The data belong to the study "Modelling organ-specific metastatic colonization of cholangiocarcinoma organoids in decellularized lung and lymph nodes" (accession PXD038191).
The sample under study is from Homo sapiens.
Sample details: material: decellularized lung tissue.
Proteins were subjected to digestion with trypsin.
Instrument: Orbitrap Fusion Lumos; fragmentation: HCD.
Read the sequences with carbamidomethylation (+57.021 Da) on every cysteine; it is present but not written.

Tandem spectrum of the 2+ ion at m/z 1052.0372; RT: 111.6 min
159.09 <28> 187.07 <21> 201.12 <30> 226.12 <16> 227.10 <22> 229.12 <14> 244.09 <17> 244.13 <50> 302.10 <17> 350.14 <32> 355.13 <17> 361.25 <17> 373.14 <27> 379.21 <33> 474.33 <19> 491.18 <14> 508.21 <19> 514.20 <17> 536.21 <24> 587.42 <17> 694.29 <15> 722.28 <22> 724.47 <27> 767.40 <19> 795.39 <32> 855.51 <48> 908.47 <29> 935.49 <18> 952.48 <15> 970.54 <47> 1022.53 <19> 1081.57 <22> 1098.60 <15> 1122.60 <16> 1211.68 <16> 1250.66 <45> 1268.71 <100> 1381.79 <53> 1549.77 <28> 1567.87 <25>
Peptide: ADGEYWLGLQN[+0.9840]MHLLTLK
Est. probability: 0.99
Alternative assignments: none
Modified residues: deamidation on N11; Calculated monoisotopic mass: 2102.0507 Da; Precursor error: +4.4 ppm; Explained intensity: 54%; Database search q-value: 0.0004; Source protein: Microfibril-associated glycoprotein 4 (MFAP4, P55083); Protein positions: 106-123; Taxon: Homo sapiens; Observed mass: 2102.060 Da; Order not fixed by the main ion series: A1-D2, T16-K18
Assignments:
159.09	immonium W
187.07	b2+
244.09	b3+
302.10	internal DGE
355.13	b4-H2O+
361.25	y3+
373.14	b4+
474.33	y4+
587.42	y5+
694.29	a6+
722.28	b6+
724.47	y6+
855.51	y7+
970.54	y8+
1081.57	y9-NH3+
1098.60	y9+
1211.68	y10+
1268.71	y11+
1381.79	y12+
1567.87	y13+